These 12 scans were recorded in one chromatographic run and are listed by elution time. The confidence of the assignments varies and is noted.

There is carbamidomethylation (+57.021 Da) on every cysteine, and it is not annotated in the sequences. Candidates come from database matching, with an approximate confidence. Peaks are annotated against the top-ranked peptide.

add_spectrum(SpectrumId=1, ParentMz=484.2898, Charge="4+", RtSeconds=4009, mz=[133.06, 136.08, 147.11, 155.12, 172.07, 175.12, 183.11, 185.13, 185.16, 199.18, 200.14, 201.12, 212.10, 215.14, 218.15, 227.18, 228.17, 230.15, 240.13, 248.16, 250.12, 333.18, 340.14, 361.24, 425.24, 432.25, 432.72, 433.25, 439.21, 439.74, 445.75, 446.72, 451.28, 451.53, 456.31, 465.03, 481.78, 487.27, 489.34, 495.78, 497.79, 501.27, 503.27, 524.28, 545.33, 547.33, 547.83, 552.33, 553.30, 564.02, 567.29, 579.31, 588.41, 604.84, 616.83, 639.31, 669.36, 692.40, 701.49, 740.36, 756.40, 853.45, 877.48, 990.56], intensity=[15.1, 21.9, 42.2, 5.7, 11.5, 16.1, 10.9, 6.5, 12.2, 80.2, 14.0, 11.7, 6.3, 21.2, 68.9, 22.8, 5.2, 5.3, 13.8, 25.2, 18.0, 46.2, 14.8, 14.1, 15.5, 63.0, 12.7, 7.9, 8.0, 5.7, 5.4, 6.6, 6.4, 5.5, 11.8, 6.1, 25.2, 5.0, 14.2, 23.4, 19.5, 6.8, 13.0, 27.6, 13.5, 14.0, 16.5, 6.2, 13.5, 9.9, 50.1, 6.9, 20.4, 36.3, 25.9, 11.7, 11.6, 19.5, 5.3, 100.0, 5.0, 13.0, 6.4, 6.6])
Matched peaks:
147.11 → y1 +K
248.16 → y2 +T
361.24 → y3 +I
489.34 → y4 +K
588.41 → y5 +V
701.49 → y6 +I
564.02 → y14(3+)
446.72 → b7(2+)
503.27 → b8(2+) +L
567.29 → b9(2+) +Q
616.83 → b10(2+) +V
230.15 → y2-H2O
Putative peptide: DQQNRLHLQVIVKITK as its M+1 isotope
Chance of being right: 0.99
Protein match: Vitellogenin (NEMVEDRAFT_v1g205229, A7S177) | Measured neutral mass: 1933.130 Da (M+1 peak)

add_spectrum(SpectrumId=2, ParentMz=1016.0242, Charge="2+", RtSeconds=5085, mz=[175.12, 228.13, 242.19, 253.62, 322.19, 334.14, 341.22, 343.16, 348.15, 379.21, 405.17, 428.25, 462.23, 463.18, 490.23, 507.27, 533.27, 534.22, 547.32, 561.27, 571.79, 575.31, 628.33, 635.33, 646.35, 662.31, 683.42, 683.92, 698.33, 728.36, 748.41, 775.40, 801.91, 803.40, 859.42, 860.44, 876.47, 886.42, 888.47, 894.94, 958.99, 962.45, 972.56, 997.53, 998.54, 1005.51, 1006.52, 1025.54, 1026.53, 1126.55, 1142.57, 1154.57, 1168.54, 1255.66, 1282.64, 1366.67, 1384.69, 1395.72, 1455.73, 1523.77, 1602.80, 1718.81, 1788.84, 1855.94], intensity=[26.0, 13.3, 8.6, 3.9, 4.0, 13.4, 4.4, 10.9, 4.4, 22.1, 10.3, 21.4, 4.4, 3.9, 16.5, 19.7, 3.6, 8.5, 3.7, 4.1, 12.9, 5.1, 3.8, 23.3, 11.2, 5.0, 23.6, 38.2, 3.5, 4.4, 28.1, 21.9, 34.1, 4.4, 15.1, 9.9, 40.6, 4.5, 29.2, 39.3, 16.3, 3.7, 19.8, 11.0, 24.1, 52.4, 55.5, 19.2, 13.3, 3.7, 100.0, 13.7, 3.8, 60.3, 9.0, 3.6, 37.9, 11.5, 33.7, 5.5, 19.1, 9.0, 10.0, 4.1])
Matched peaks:
175.12 → y1 +R
322.19 → y2 +F
379.21 → y3 +G
507.27 → y4 +Q
635.33 → y5 +Q
748.41 → y6 +L
876.47 → y7 +Q
1005.51 → y8 +E
1142.57 → y9 +H
571.79 → y9(2+)
1255.66 → y10 +L
628.33 → y10(2+)
1384.69 → y11 +E
1455.73 → y12 +A
728.36 → y12(2+)
1602.80 → y13 +F
801.91 → y13(2+)
859.42 → y14(2+) +D
894.94 → y15(2+) +A
958.99 → y16(2+) +K
242.19 → b2 +IK
428.25 → b4 +AD
575.31 → b5 +F
646.35 → b6 +A
775.40 → b7 +E
888.47 → b8 +L
1025.54 → b9 +H
1154.57 → b10 +E
1282.64 → b11 +Q
1395.72 → b12 +L
1523.77 → b13 +Q
1855.94 → b16 +QGF
1366.67 → y11-H2O
886.42 → y15-NH3(2+)
547.32 → a5
1006.52 → prec-H2O(2+)
334.14 → int(ADF)
348.15 → int(FAE)
405.17 → int(ADFA)
462.23 → int(KADF)
463.18 → int(DFAE)
Putative peptide: IKADFAELHEQLQQGFR as its M+1 isotope
Chance of being right: 0.99
Protein match: H(+)-transporting two-sector ATPase (NEMVEDRAFT_v1g246966, A7SRN1) | Measured neutral mass: 2030.034 Da (M+1 peak)

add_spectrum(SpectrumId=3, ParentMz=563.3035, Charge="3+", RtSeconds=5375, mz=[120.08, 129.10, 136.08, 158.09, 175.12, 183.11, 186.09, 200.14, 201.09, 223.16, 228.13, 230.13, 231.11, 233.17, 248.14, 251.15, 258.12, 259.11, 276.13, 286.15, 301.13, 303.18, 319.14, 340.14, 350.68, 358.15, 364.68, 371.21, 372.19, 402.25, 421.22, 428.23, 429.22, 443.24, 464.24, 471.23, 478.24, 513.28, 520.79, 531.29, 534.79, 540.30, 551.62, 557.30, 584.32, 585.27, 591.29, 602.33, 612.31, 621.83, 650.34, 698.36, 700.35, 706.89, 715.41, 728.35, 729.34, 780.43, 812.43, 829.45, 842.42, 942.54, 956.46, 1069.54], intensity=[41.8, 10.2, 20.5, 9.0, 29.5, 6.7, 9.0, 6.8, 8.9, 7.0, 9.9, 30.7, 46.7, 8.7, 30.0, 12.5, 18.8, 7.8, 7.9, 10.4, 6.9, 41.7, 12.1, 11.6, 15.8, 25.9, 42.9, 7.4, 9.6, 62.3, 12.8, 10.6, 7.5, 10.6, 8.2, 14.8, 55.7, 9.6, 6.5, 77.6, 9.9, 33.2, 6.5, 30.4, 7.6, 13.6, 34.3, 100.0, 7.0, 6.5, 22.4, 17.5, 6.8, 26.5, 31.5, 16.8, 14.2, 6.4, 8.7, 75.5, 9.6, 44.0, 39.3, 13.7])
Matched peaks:
175.12 → y1 +R
303.18 → y3 +GA
402.25 → y4 +V
531.29 → y5 +E
602.33 → y6 +A
715.41 → y7 +I
829.45 → y8 +N
942.54 → y9 +L
540.30 → y10(2+) +H
621.83 → y11(2+) +Y
650.34 → y12(2+) +G
706.89 → y13(2+) +L
780.43 → y14(2+) +F
276.13 → b2 +QF
158.09 → y1-NH3
286.15 → y3-NH3
513.28 → y5-H2O
584.32 → y6-H2O
812.43 → y8-NH3
258.12 → b2-H2O
259.11 → b2-NH3
371.21 → b3-H2O
372.19 → b3-NH3
428.23 → b4-H2O
429.22 → b4-NH3
591.29 → b5-H2O
728.35 → b6-H2O
729.34 → b6-NH3
364.68 → b6-H2O(2+)
842.42 → b7-NH3
421.22 → b7-H2O(2+)
956.46 → b8-NH3
478.24 → b8-H2O(2+)
1069.54 → b9-NH3
534.79 → b9-H2O(2+)
248.14 → a2
557.30 → prec-H2O(3+)
200.14 → int(LN-CO)
201.09 → int(AE)
223.16 → int(HL-CO)
228.13 → int(LN)
251.15 → int(HL)
301.13 → int(YH)
358.15 → int(GYH)
471.23 → int(LGYH)
120.08 → Imm-F
136.08 → Imm-Y
Putative peptide: QFLGYHLNIAEVGAR
Chance of being right: 0.99
Error: +2.7 ppm | Protein match: Vitellogenin (NEMVEDRAFT_v1g205229, A7S177) | Measured neutral mass: 1686.889 Da

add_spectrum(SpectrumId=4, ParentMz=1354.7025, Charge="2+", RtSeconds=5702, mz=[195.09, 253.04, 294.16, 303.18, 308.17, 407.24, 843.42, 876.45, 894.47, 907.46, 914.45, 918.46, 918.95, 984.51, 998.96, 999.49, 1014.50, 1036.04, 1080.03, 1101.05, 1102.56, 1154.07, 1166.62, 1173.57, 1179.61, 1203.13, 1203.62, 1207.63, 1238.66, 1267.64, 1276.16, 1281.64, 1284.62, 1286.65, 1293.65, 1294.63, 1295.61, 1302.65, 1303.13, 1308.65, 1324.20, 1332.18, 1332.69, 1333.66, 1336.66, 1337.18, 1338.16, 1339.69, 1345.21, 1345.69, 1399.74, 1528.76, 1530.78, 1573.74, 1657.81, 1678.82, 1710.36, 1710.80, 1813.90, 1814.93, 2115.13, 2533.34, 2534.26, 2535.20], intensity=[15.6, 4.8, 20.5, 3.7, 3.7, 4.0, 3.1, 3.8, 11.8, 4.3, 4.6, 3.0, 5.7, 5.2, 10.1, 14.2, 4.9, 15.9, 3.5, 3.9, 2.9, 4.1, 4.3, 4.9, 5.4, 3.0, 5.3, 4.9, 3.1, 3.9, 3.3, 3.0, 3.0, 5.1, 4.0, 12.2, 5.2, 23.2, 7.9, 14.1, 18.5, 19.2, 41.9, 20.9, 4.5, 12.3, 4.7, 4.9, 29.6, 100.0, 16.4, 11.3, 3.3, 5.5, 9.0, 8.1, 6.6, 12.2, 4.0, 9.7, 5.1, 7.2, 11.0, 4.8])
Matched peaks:
303.18 → y2 +QR
843.42 → y6
914.45 → y7 +A
1102.56 → y9 +TS
1173.57 → y10 +A
1286.65 → y11 +L
1399.74 → y12 +L
1528.76 → y13 +E
1657.81 → y14 +E
1813.90 → y15 +R
907.46 → y15(2+)
1036.04 → y17(2+) +KE
1207.63 → y20(2+) +LTE
195.09 → b2 +GH
294.16 → b3 +V
407.24 → b4 +L
894.47 → b8
1179.61 → b10 +RE
1308.65 → b11 +E
1014.50 → b18(2+)
1080.03 → b19(2+) +M
1203.13 → b21(2+) +FV
876.45 → b8-H2O
1345.21 → prec-H2O(2+)
1345.69 → prec-NH3(2+)
Putative peptide: GHVLTEKEREELLATSAYMFVQR as its M+1 isotope
Chance of being right: 0.99
Protein match: Propionyl-CoA carboxylase alpha chain, mitochondrial (NEMVEDRAFT_v1g171935, A7SLP5) | Measured neutral mass: 2707.390 Da (M+1 peak)

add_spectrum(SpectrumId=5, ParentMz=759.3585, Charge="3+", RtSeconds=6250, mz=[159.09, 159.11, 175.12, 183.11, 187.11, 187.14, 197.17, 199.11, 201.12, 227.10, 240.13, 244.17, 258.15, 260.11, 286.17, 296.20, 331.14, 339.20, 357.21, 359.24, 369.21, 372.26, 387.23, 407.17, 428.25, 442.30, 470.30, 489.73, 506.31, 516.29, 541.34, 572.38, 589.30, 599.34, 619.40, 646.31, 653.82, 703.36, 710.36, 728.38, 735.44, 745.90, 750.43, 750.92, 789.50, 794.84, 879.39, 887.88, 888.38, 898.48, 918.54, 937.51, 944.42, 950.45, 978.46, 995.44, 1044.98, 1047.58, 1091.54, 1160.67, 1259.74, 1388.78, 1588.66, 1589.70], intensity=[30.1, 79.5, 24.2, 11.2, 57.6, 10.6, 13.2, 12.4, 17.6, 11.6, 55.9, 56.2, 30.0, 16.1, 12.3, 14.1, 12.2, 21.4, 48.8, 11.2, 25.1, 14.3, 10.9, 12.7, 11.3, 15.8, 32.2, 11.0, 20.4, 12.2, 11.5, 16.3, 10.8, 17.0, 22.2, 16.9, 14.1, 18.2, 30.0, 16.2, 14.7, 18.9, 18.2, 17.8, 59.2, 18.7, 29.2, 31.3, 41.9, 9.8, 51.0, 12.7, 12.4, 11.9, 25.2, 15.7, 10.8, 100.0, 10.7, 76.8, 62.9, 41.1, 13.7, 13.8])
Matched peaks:
244.17 → y2 +PK
372.26 → y3 +K
572.38 → y5 +SL
735.44 → y6 +Y
937.51 → y8 +AM
1588.66 → y13
794.84 → y13(2+)
887.88 → y14(2+) +W
944.42 → y15(2+) +L
187.11 → b2 +SV
286.17 → b3 +V
387.23 → b4 +T
369.21 → b4-H2O
159.11 → a2
159.09 → Imm-W
888.38 → y14(2+) iso1
Putative peptide: SVVTLWSDCCEAMYSLKPK as its M+2 isotope
Chance of being right: 0.99
Protein match: Dipeptidyl peptidase 3 (dpp3, A7RZW4) | Measured neutral mass: 2275.054 Da (M+2 peak)

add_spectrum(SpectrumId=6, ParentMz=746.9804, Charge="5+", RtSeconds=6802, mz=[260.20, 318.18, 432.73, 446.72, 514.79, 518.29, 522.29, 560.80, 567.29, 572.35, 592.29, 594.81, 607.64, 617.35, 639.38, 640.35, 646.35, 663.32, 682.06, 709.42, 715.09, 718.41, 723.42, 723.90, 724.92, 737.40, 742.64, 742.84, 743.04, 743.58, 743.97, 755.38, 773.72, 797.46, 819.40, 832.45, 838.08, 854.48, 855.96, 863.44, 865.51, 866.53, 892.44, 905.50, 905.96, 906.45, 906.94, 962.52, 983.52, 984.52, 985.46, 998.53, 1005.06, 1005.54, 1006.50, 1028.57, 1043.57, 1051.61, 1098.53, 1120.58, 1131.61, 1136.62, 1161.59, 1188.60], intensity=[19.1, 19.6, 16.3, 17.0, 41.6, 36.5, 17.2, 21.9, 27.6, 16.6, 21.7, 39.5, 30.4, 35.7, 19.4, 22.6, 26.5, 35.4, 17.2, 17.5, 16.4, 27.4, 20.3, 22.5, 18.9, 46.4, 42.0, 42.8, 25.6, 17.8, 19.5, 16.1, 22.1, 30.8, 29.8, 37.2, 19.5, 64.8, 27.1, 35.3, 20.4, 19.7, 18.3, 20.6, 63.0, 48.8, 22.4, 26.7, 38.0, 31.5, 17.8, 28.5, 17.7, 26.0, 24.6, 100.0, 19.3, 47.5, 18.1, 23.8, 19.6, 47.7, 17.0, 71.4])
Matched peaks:
572.35 → y5
797.46 → y7 +PQ
854.48 → y8 +G
983.52 → y9 +E
1120.58 → y10 +H
560.80 → y10(2+)
723.90 → y13(2+) +LNV
905.96 → y16(2+) +GCF
773.72 → y22(3+)
819.40 → y23(3+) +H
1006.50 → y28(3+)
998.53 → b9
1161.59 → b10 +Y
607.64 → b17(3+)
865.51 → b8-H2O
Putative peptide: KALWDVGLDYLHGTGHGVGCFLNVHEGPQGINLR as its M+1 isotope
Chance of being right: 0.85
Protein match: Xaa-Pro aminopeptidase 1 (NEMVEDRAFT_v1g173120, A7SQ75) | Measured neutral mass: 3729.866 Da (M+1 peak)

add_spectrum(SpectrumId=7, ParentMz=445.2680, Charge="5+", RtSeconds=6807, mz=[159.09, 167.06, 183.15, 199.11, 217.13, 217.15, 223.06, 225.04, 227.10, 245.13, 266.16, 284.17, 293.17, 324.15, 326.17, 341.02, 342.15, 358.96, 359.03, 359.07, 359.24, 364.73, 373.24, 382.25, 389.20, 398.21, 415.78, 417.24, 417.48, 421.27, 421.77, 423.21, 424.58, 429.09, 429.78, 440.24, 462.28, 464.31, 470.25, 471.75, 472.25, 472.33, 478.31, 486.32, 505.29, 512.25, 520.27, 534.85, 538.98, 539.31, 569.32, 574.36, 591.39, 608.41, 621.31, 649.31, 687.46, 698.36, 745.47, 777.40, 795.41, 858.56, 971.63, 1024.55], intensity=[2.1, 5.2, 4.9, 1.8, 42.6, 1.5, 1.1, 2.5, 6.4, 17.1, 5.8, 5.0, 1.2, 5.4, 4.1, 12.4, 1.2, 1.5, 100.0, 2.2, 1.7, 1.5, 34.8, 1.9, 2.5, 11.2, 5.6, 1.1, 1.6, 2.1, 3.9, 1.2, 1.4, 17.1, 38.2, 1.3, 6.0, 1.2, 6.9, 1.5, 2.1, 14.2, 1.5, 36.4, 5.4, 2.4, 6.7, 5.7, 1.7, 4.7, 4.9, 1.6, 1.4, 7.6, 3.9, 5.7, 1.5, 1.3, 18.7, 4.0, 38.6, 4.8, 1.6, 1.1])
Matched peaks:
284.17 → y2 +HK
470.25 → y3 +W
569.32 → y4 +V
698.36 → y5 +E
795.41 → y6 +P
398.21 → y6(2+)
471.75 → y7(2+) +F
520.27 → y8(2+) +P
382.25 → b4
608.41 → b6 +IL
745.47 → b7 +H
373.24 → b7(2+)
858.56 → b8 +I
429.78 → b8(2+)
971.63 → b9 +I
486.32 → b9(2+)
534.85 → b10(2+) +P
591.39 → b11(2+) +I
266.16 → y2-H2O
777.40 → y6-H2O
389.20 → y6-H2O(2+)
364.73 → b7-NH3(2+)
421.27 → b8-NH3(2+)
199.11 → int(PE-CO)
217.13 → int(PF-CO)
227.10 → int(PE)
245.13 → int(PF)
324.15 → int(WH)
326.17 → int(PEV)
423.21 → int(VWH)
512.25 → int(PEVW)
649.31 → int(PEVWH)
687.46 → int(PILHII)
159.09 → Imm-W
421.77 → b8-NH3(2+) iso1
472.25 → y7(2+) iso1
Putative peptide: KGVPILHIIPIPFPEVWHK as its M+2 isotope
Chance of being right: 0.99
Protein match: Glutaminyl-peptide cyclotransferase (NEMVEDRAFT_v1g12286, A7SRT3) | Measured neutral mass: 2221.304 Da (M+2 peak)

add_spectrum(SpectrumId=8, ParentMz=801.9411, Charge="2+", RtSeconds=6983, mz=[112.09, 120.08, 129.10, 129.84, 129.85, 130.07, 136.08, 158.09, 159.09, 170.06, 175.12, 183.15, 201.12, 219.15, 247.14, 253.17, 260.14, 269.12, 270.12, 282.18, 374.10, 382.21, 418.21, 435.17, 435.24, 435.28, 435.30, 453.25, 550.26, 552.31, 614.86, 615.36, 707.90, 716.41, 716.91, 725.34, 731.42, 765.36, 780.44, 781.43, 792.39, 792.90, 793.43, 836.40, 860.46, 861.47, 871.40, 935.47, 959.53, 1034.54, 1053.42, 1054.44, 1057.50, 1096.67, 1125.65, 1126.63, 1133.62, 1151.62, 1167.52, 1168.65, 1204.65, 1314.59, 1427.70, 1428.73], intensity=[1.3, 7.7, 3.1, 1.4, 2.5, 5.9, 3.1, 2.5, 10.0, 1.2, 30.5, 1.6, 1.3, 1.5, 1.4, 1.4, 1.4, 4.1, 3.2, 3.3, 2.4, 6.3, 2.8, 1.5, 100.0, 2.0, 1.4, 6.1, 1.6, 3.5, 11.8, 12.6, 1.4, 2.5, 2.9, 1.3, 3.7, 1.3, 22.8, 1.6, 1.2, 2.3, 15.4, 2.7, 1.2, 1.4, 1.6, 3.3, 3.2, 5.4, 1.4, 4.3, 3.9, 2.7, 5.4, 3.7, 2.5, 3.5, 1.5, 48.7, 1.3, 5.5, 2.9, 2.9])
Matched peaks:
175.12 → y1 +R
435.24 → y3 +PY
550.26 → y4 +D
716.41 → y12(2+)
269.12 → b3 +(carb)-GAP
382.21 → b4 +L
453.25 → b5 +A
552.31 → b6 +V
1168.65 → b11
158.09 → y1-NH3
418.21 → y3-NH3
836.40 → y6-NH3
935.47 → y7-NH3
1034.54 → y8-NH3
1133.62 → y9-NH3
1204.65 → y10-NH3
707.90 → y12-NH3(2+)
1151.62 → b11-NH3
793.43 → prec-NH3(2+)
219.15 → int(VF-CO)
247.14 → int(VF)
282.18 → int(APL)
112.09 → Imm-R-NH3
120.08 → Imm-F
136.08 → Imm-Y
716.91 → y12(2+) iso1
Putative peptide: (carb)-GAPLAVVVFRDPYR
Chance of being right: 0.90
Error: -0.1 ppm | Protein match: Large ribosomal subunit protein uL2 (NEMVEDRAFT_v1g234970, A7S5T9) | Measured neutral mass: 1601.868 Da

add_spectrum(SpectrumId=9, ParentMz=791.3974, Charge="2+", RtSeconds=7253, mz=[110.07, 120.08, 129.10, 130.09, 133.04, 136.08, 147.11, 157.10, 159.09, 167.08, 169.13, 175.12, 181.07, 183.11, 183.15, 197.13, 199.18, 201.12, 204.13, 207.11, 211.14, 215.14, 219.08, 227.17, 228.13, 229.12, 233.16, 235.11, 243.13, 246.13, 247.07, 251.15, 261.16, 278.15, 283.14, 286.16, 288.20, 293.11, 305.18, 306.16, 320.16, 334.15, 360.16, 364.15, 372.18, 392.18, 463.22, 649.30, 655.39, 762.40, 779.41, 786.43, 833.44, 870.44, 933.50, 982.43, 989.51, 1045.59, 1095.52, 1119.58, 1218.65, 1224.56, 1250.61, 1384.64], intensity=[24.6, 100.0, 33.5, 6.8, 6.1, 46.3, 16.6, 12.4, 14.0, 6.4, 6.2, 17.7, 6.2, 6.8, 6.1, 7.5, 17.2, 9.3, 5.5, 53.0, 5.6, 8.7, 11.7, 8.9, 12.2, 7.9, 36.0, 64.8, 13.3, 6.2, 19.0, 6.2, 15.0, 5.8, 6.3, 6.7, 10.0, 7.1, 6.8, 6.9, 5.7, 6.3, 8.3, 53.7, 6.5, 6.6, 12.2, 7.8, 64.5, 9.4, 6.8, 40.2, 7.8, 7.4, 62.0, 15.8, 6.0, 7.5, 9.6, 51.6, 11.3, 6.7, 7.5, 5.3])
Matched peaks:
175.12 → y1 +R
655.39 → y6
786.43 → y7 +M
933.50 → y8 +F
1119.58 → y9 +W
1218.65 → y10 +V
235.11 → b2 +AY
364.15 → b3 +E
463.22 → b4 +V
649.30 → b5 +W
207.11 → a2
169.13 → int(PV-CO)
197.13 → int(PV)
201.12 → int(EV-CO)
229.12 → int(EV)
286.16 → int(VW)
293.11 → int(YE)
306.16 → int(WF-CO)
334.15 → int(WF)
392.18 → int(YEV)
120.08 → Imm-F
136.08 → Imm-Y
159.09 → Imm-W
Putative peptide: AYEVWFMPVVNAR
Chance of being right: 0.99
Error: -0.5 ppm | Protein match: Uncharacterized protein (NEMVEDRAFT_v1g243880, A7SA31) | Measured neutral mass: 1580.780 Da

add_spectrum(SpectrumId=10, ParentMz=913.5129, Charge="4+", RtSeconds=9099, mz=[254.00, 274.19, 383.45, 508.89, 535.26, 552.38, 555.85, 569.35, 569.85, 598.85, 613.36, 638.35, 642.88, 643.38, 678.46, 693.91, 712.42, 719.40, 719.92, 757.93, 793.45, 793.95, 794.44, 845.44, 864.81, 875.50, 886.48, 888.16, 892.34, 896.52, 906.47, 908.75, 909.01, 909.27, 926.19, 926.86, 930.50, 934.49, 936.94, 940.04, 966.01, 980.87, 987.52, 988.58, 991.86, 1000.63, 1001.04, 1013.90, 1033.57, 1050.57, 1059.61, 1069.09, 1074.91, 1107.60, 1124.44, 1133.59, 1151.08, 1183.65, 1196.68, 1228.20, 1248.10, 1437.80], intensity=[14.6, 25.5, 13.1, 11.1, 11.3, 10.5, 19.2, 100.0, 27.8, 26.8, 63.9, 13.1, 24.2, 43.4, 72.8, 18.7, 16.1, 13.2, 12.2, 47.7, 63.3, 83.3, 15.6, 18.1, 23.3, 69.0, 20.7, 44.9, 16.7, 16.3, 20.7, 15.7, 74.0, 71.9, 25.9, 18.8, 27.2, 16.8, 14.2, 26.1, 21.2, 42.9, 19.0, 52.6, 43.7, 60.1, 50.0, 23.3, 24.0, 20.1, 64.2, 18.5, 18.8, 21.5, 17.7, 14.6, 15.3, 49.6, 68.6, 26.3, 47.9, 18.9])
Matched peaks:
274.19 → y2 +VR
613.36 → y5 +PIE
712.42 → y6 +V
875.50 → y7 +Y
988.58 → y8 +L
1059.61 → y9 +A
1196.68 → y10 +H
598.85 → y10(2+)
1437.80 → y13 +GAL
719.40 → y13(2+)
896.52 → y17(2+)
940.04 → y18(2+) +S
1183.65 → y22(2+)
678.46 → b6
1000.63 → b10
569.35 → b11(2+) +H
642.88 → b12(2+) +F
757.93 → b14(2+) +TE
793.45 → b15(2+) +A
886.48 → b16(2+) +W
1001.04 → b19(2+) +SAA
1050.57 → b20(2+) +V
888.16 → b26(3+)
908.75 → prec-H2O(4+)
909.01 → prec-NH3(4+)
643.38 → b12(2+) iso1
793.95 → b15(2+) iso1
909.27 → prec-NH3(4+) iso1
Putative peptide: RPLLVVPPGAHFTEAWSAAVLGALHALYVPIEVR as its M+1 isotope
Chance of being right: 0.99
Protein match: Cytosol aminopeptidase domain-containing protein (NEMVEDRAFT_v1g189660, A7SGM8) | Measured neutral mass: 3650.022 Da (M+1 peak)

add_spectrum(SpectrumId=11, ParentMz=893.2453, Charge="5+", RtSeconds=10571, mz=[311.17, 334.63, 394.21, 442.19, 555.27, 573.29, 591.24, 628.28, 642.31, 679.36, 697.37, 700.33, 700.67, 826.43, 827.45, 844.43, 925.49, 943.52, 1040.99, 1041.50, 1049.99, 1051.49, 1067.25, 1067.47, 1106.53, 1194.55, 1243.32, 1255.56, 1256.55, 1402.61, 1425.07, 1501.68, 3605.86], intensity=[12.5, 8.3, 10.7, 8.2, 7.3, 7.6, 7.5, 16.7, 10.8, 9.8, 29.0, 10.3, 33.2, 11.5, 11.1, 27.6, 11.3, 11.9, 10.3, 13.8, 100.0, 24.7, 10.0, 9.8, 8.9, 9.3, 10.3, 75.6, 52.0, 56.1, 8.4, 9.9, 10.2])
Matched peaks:
1255.56 → y10
628.28 → y10(2+)
1402.61 → y11 +F
1501.68 → y12 +V
1049.99 → y18(2+)
700.33 → y18(3+)
1106.53 → y19(2+) +L
573.29 → b6
844.43 → b9 +SAL
943.52 → b10 +V
1040.99 → y18-H2O(2+)
1041.50 → y18-NH3(2+)
442.19 → b5-H2O
555.27 → b6-H2O
642.31 → b7-H2O
826.43 → b9-H2O
925.49 → b10-H2O
311.17 → int(PAAA)
700.67 → y18(3+) iso1
Putative peptide: GTTAELSALVVQYVNFADQELLPAAATWVFPTYGMMQYHK as its M+1 isotope
Chance of being right: 0.55
Measured neutral mass: 4461.190 Da (M+1 peak)

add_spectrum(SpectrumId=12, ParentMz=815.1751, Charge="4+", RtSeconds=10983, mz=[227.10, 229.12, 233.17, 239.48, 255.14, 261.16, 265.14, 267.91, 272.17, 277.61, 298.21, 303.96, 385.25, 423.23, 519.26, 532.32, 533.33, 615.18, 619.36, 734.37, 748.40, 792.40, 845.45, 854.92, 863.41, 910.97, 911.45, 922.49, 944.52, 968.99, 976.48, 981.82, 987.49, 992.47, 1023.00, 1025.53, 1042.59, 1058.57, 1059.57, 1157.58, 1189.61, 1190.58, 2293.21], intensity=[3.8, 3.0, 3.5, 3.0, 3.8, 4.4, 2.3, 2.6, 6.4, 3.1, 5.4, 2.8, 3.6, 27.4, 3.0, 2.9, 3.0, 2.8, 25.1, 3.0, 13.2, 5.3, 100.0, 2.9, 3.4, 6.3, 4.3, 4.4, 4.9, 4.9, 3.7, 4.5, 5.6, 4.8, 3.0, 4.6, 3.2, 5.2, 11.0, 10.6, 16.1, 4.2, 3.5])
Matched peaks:
272.17 → y2 +PR
385.25 → y3 +L
619.36 → y5 +SF
748.40 → y6 +E
845.45 → y7 +P
423.23 → y7(2+)
944.52 → y8 +V
1058.57 → y9 +N
1189.61 → y10 +M
854.92 → y14(2+)
911.45 → y15(2+) +L
968.99 → y16(2+) +D
1025.53 → y17(2+) +L
987.49 → y25(3+)
298.21 → b3 +LAI
532.32 → b5 +FS
922.49 → b8 +DKF
1157.58 → b20(2+)
255.14 → y2-NH3
227.10 → int(PE)
229.12 → int(LD)
233.17 → int(IF-CO)
261.16 → int(IF)
Putative peptide: LAIFSDKFQTGLDLEFN(deam)KMNVPESFLPR
Chance of being right: 0.55
Other possibilities: LAIFSDKFQTGLDLEFNKMNVPESFLPR as its M+1 isotope, probability 0.20; LAIFSDKFQTGLDLEFNKMN(deam)VPESFLPR, probability 0.05
Measured neutral mass: 3256.671 Da

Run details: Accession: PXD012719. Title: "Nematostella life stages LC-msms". Species sampled: Nematostella vectensis. Proteins were cut into peptides with trypsin. Instrument used: Q Exactive. Fragmentation used: HCD.